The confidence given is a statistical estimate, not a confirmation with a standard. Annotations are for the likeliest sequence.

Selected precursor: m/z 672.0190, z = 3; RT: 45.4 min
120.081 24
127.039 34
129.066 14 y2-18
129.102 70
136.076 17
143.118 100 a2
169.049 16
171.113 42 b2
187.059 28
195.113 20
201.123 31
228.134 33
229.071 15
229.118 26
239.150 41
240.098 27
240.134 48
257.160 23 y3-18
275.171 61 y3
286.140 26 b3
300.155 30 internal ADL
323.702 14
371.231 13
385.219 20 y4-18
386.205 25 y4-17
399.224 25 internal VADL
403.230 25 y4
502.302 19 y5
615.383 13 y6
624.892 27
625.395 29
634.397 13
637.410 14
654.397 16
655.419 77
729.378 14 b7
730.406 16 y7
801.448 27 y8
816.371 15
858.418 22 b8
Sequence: GLDDKSIEQQVADLVQKGA [confident]
Bond coverage: 10 of 18

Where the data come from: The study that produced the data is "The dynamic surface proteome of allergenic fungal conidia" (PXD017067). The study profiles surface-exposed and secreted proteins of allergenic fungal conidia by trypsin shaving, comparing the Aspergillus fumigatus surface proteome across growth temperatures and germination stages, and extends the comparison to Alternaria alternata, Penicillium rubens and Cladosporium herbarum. Sample details: organism: Alternaria alternata; material: resting conidia. The digesting enzyme was trypsin. Acquired on Q Exactive.